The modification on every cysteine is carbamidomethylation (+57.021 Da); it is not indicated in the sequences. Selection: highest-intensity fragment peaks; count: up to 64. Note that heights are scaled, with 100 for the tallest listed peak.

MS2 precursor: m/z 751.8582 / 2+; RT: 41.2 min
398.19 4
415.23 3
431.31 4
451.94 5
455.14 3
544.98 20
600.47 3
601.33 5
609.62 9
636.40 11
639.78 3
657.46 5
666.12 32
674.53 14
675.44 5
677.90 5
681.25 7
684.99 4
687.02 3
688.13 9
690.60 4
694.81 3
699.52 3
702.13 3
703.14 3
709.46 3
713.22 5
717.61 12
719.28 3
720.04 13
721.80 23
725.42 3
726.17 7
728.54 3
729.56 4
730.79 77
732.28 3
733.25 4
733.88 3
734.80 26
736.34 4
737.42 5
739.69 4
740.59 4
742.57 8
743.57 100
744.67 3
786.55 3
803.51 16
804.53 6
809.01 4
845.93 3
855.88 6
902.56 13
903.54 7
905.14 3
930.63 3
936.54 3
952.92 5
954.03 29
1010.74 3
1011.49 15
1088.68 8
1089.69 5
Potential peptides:
  (+43.01)-ELEGEVENEQKR | probable
Mods: carbamylation on the N-terminus
Elemental formula: C60H99N19O26
Monoisotopic mass: 1501.7009 Da
Mass error: +0.7 ppm
Matched intensity: 24%
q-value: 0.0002
Residues the ladder does not order: G4-E5, N8-E9, Q10-R12
Annotated peaks:
mz,ion
431.31,y3
674.53,y5
803.51,y6
902.56,y7
1088.68,y9
544.98,y9++
609.62,y10++
666.12,y11++
415.23,b3
601.33,b5
786.55,y6-NH3
675.44,y5 13C
804.53,y6 13C
903.54,y7 13C
1089.69,y9 13C

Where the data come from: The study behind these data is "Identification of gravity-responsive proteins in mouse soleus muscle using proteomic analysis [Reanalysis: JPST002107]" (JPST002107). Organism(s): Mus musculus. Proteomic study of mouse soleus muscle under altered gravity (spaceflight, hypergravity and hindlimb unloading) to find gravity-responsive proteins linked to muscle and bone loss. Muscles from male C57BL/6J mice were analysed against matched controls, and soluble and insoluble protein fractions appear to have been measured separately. The sample: strain: C57BL/6J; material: soleus muscle; treatment: hindlimb unloading. Protein cleavage by trypsin. Run on LTQ Orbitrap Elite. Low-resolution MS/MS; allow 0.5 m/z on fragment masses.